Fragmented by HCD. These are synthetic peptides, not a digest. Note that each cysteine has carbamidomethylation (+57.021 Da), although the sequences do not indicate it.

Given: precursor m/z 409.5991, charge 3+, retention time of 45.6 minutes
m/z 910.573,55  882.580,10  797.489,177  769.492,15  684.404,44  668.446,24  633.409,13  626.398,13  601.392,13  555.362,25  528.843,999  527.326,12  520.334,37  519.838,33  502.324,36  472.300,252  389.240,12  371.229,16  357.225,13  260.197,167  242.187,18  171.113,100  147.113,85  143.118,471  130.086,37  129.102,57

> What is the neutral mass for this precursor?
That works out to 1225.775 Da: (m/z − 1.00728) × 3.

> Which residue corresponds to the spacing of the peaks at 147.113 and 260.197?
The distance between the peaks is 113.084, which fits the residue mass of leucine or isoleucine (L/I), 113.084.

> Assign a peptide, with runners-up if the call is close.
GLLSRVVLELK
ID confidence: very high
Runners-up: none

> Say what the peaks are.
y9²⁺ 528.843, a2 143.118, y8²⁺ 472.300, y2 260.197, b2 171.113, y1 147.113, y1-H2O 129.102, y9-NH3²⁺ 520.334, y1-NH3 130.086, y4 502.324, y9-H2O²⁺ 519.838, y2-H2O 242.187, b4 371.229, b6 626.398, y5 601.392, internal LSR 357.225, y3 389.240, b5 527.326

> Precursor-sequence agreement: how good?
Calculated m/z 409.5992 implies an error of -0.3 ppm.

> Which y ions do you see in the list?
y1, y2, y3, y4, y5, y8 and y9.

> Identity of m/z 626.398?
Ion: b6. m/z: 626.398. Corresponds to the first 6 residues (GLLSRV), charge 1+.

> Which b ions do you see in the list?
b2, b4, b5 and b6.